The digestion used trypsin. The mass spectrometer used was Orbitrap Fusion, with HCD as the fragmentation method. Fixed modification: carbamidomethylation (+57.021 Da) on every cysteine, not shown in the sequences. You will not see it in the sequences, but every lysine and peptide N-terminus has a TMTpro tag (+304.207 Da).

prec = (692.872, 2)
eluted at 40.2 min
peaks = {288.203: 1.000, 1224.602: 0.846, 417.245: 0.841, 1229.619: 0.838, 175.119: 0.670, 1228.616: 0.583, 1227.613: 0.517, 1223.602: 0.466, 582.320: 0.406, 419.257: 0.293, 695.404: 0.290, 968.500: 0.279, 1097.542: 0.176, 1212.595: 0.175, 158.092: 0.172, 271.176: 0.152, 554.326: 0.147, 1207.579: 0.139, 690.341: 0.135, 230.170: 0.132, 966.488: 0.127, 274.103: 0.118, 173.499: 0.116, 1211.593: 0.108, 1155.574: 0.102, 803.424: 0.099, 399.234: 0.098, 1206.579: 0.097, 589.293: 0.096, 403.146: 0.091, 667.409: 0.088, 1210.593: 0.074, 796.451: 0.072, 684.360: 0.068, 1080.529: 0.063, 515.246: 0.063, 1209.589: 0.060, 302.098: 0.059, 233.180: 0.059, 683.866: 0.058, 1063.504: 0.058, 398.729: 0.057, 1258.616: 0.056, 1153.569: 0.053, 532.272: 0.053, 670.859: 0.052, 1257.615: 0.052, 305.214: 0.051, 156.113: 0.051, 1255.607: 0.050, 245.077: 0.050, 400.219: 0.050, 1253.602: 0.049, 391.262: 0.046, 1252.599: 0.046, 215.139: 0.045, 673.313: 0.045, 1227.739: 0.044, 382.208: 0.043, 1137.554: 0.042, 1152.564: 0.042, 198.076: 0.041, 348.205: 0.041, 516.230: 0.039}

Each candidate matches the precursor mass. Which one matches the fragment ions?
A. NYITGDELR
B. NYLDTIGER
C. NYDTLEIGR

A, peptide NYITGDELR. Matching the b and y ions to the spectrum gives 14 for A, 7 for B and 5 for C.

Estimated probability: 0.99
Annotated peaks: 288.203 y2; 417.245 y3; 175.119 y1; 582.320 b2; 419.257 b1; 695.404 b3; 968.500 b6; 1097.542 b7; 158.092 y1-NH3; 271.176 y2-NH3; 554.326 a2; 690.341 y6; 966.488 y8; 274.103 internal TGD; 803.424 y7; 399.234 y3-H2O; 589.293 y5; 403.146 internal TGDE; 667.409 a3; 796.451 b4; 684.360 precursor-NH3²⁺; 515.246 y4-NH3; 302.098 internal GDE; 683.866 precursor-H2O²⁺; 532.272 y4; 305.214 cleaved tag; 245.077 internal DE; 400.219 y3-NH3; 391.262 a1; 215.139 internal IT; 673.313 y6-NH3